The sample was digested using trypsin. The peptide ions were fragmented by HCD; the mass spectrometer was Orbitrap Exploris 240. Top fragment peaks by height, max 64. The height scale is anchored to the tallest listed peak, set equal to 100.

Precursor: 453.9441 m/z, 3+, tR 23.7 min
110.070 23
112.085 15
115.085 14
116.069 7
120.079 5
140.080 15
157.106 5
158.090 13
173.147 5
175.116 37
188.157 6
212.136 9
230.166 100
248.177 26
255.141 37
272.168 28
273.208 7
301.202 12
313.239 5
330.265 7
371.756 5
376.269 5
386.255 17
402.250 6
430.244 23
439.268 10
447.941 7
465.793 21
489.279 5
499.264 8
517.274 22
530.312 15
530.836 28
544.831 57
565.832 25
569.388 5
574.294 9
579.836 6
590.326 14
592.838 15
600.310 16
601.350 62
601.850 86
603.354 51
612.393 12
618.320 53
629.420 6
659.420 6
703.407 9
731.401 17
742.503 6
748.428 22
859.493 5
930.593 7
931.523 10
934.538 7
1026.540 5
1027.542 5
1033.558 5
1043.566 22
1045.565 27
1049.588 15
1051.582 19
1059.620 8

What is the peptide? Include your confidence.
(tmt)-AESTIK(tmt)PR - confident

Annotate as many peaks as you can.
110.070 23 n/a
112.085 15 imm. R-NH3
115.085 14 n/a
116.069 7 n/a
120.079 5 n/a
140.080 15 n/a
157.106 5 y1-H2O
158.090 13 y1-NH3
173.147 5 n/a
175.116 37 y1
188.157 6 n/a
212.136 9 n/a
230.166 100 whole tag
248.177 26 n/a
255.141 37 y2-NH3
272.168 28 y2
273.208 7 a1
301.202 12 b1
313.239 5 n/a
330.265 7 n/a
371.756 5 y4^2+
376.269 5 n/a
386.255 17 n/a
402.250 6 a2
430.244 23 b2
439.268 10 n/a
447.941 7 precursor-H2O^3+
465.793 21 y6^2+
489.279 5 a3
499.264 8 b3-H2O
517.274 22 b3
530.312 15 y7^2+
530.836 28 n/a
544.831 57 b6^2+
565.832 25 n/a
569.388 5 n/a
574.294 9 n/a
579.836 6 n/a
590.326 14 a4
592.838 15 n/a
600.310 16 b4-H2O
601.350 62 n/a
601.850 86 n/a
603.354 51 n/a
612.393 12 y3-NH3
618.320 53 b4
629.420 6 y3
659.420 6 int(STIK(tmt))
703.407 9 a5
731.401 17 b5
742.503 6 y4
748.428 22 n/a
859.493 5 n/a
930.593 7 n/a
931.523 10 n/a
934.538 7 n/a
1026.540 5 n/a
1027.542 5 n/a
1033.558 5 n/a
1043.566 22 n/a
1045.565 27 n/a
1049.588 15 n/a
1051.582 19 n/a
1059.620 8 y7

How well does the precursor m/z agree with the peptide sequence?
The m/z should be 453.9502 in theory, so the error is -13.4 ppm.